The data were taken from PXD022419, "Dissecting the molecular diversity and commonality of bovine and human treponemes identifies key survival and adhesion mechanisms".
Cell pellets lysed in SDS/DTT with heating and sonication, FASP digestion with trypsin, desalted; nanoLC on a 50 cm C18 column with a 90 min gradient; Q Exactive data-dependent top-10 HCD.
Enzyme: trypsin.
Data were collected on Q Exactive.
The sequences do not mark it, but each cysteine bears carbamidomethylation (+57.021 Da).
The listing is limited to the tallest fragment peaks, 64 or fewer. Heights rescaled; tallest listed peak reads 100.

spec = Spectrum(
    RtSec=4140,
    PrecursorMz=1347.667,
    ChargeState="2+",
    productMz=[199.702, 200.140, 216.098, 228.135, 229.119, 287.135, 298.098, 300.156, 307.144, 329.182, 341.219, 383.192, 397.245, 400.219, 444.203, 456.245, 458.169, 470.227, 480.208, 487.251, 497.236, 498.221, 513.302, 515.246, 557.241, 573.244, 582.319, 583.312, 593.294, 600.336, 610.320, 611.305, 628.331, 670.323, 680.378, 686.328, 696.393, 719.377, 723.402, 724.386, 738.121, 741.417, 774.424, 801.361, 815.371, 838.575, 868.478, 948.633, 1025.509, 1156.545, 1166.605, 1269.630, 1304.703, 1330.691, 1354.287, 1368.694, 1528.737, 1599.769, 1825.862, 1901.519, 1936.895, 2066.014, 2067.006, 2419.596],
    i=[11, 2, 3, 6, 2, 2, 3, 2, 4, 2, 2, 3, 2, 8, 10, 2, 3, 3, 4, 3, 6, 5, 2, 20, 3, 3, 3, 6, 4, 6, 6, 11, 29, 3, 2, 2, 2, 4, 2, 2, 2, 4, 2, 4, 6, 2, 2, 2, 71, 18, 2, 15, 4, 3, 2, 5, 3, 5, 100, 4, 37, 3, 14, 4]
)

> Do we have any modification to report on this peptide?
No, there is none to report.

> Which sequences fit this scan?
1) LDATNIIQPEACVLMPIELEHCK: 99%

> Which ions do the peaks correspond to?
* 200.140 = internal NI-CO
* 216.098 = internal TN
* 228.135 = internal NI
* 229.119 = b2
* 287.135 = internal ATN
* 298.098 = internal HC
* 300.156 = b3
* 307.144 = y2
* 329.182 = internal TNI
* 341.219 = internal NII
* 383.192 = b4-H2O
* 400.219 = internal ATNI
* 444.203 = y3
* 458.169 = internal PEAC
* 487.251 = a5
* 497.236 = b5-H2O
* 498.221 = b5-NH3
* 515.246 = b5
* 557.241 = internal PEACV
* 573.244 = y4
* 600.336 = a6
* 610.320 = b6-H2O
* 611.305 = b6-NH3
* 628.331 = b6
* 670.323 = internal PEACVL
* 686.328 = y5
* 719.377 = internal PIELEH
* 723.402 = b7-H2O
* 724.386 = b7-NH3
* 741.417 = b7
* 815.371 = y6
* 1025.509 = y8
* 1156.545 = y9
* 1166.605 = b11
* 1269.630 = y10
* 1368.694 = y11
* 1528.737 = y12
* 1599.769 = y13
* 1825.862 = y15
* 1936.895 = y16-NH3
* 2067.006 = y17

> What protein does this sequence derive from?
Dihydrofolate synthase/folylpolyglutamate synthase (FUT82_04600, A0AAE6ISB3, Treponema phagedenis), residues 157 to 179; it is shared, with other genes numbering 1.

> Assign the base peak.
m/z 1825.862 is y15: the last 15 residues (PEACVLMPIELEHCK), charge 1+.

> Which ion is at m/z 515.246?
m/z 515.246 corresponds to b5, i.e. the first 5 residues (LDATN), charge 1+.